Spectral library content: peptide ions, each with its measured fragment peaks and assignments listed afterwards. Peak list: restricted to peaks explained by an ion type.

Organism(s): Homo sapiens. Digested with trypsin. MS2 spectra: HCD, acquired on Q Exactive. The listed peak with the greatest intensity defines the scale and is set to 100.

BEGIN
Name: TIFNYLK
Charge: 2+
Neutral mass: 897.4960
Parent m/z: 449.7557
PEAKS
187.14|100 [a(2)]
86.10|38 [L/I immonium]
262.12|29 [int FN]
120.08|22 [F immonium]
684.37|20 [y(5)]
136.08|15 [Y immonium]
425.18|15 [int FNY]
147.11|9 [y(1)]
129.10|8 [y(1)-H2O]
260.20|8 [y(2)]
74.06|7 [a(1)]
215.14|7 [b(2)]
423.26|6 [y(3)]
130.09|5 [y(1)-NH3]
84.08|5 [K-NH3 immonium]
537.30|4 [y(4)]
278.11|3 [int NY]
391.20|2 [int NYL]
END
Match confidence: firm, 99%

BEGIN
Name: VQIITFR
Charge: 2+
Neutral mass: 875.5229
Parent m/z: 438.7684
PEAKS
86.10|100 [L/I immonium]
72.08|60 [V immonium]
120.08|59 [F immonium]
649.40|40 [y(5)]
228.13|24 [b(2)]
322.19|24 [y(2)]
536.32|16 [y(4)]
175.12|14 [y(1)]
211.11|13 [b(2)-NH3]
423.23|9 [y(3)]
777.46|9 [y(6)]
84.04|8 [Q-NH3 immonium]
101.07|7 [Q immonium]
158.09|6 [y(1)-NH3]
END
Match confidence: firm, 99%